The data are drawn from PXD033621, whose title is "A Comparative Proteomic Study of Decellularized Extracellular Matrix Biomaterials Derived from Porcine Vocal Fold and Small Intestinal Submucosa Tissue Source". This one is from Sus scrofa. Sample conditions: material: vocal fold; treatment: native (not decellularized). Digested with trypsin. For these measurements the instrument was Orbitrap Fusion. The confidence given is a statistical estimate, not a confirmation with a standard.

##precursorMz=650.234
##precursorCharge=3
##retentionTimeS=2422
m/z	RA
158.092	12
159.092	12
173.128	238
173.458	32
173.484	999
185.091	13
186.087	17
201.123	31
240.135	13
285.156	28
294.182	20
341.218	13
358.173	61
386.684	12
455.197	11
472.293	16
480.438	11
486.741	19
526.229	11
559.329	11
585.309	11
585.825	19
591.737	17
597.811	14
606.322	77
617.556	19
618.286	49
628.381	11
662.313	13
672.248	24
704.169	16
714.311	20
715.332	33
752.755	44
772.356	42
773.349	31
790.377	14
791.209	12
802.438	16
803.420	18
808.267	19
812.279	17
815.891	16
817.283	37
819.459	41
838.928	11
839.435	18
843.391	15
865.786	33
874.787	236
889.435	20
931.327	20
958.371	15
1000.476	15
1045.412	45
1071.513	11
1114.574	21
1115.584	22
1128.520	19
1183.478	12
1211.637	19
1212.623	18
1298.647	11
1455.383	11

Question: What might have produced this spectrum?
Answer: SLDEC(+58.01)C(+58.01)HSEDSTAC(+58.01)FK [high]

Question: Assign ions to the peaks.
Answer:
173.128 a2
201.123 b2
294.182 y2
455.197 y3
526.229 y4
591.737 y10 2+
672.248 y11 2+
714.311 y6
752.755 y12 2+
808.267 y13-H2O 2+
817.283 y13 2+
865.786 y14-H2O 2+
874.787 y14 2+
931.327 y15 2+
958.371 y8
1045.412 y9

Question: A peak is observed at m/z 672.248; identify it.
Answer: Peak m/z 672.248 -> y11 2+: the last 11 residues (CHSEDSTACFK), charge 2+.